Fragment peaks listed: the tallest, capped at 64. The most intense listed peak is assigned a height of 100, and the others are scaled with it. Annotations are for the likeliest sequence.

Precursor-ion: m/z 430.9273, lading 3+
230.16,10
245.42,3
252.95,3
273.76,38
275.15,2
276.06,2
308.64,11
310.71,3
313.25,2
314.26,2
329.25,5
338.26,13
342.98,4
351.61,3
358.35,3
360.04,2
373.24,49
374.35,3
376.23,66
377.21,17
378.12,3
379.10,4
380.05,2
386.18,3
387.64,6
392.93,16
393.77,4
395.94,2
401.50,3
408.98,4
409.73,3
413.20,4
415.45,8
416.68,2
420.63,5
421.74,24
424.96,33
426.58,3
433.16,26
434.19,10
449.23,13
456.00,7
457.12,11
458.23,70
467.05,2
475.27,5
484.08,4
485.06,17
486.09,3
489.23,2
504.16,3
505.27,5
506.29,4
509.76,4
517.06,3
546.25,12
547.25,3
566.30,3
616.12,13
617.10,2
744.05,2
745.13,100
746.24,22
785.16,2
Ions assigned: 376.23 -> y1+ +K(+229.16); 433.16 -> y2+ +G; 546.25 -> y3+ +L; 273.76 -> y3++; 338.26 -> y4++ +E; 387.64 -> y5++ +V; 517.06 -> b3+ +(+229.16)-DTA; 616.12 -> b4+ +V; 308.64 -> b4++; 745.13 -> b5+ +E; 373.24 -> b5++; 458.23 -> b7++ +LG; 449.23 -> b7-H2O++; 424.96 -> p-H2O+++; 377.21 -> y1+ isotope; 434.19 -> y2+ isotope; 547.25 -> y3+ isotope; 617.10 -> b4+ isotope; 746.24 -> b5+ isotope
Match: (+229.16)-DTAVELGK(+229.16)
Confidence in the match: 95%
Other contenders: none in contention
Molecular formula: C51[13C]8H101N11[15N]2O18; Calculated mass: 1289.7597 Da; Mass error: +0.3 ppm; Bonds covered: 5 of 7; Protein: Microtubule-associated protein 1A (Map1a, Q9QYR6); Position in protein: 1404-1411; Organism: Mus musculus; Precursor neutral mass: 1289.760 Da

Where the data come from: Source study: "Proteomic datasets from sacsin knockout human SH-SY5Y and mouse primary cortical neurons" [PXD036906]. Biological source: Mus musculus. The digesting enzyme was trypsin. Fragmentation | CID. Fragment m/z values are accurate only to about 0.5.